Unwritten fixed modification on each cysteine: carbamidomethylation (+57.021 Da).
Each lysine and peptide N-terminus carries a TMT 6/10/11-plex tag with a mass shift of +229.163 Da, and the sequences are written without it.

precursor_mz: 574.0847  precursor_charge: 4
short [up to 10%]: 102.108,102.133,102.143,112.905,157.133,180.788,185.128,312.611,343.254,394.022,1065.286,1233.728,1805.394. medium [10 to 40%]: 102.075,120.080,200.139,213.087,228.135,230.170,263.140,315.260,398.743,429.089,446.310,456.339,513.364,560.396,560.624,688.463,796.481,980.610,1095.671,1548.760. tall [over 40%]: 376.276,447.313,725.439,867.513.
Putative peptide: LLGPDAAINLADPDGALAK, probability 0.99
Modified residues: only the fixed ones | Mass error: +0.1 ppm | Intensity explained: 69% | Cleavages seen: 11 of 18 | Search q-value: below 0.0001 | From protein: Dynactin subunit 2 (Dctn2, Q6AYH5) | Location: 157-175 | Taxon: Rattus norvegicus | Stretches of unproven order: P4-D5, N9-D14, G15-A16
Explained peaks: y2 = 447.313, y1 = 376.276, b7 = 867.513, b5 = 725.439, b6 = 796.481, y3 = 560.396, b3 = 513.364, tag ion = 230.170, b2 = 456.339, PD internal = 213.087, IN internal = 228.135, IN-CO internal = 200.139, a1 = 315.260, y5 = 688.463, b8 = 980.610, b1 = 343.254, AI internal = 185.128, AI-CO internal = 157.133

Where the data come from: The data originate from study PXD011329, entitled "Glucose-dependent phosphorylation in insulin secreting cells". The origin of the sample is Rattus norvegicus. The sample: strain: INS-1E; material: cell lysate; medium: Krebs-Ringer bicarbonate HEPES buffer; multiplexed conditions: high glucose 16.7 mM and low glucose 2.5 mM at 5, 30 and 60 min. Proteins were proteolysed with trypsin. Instrument for these spectra: LTQ Orbitrap Elite.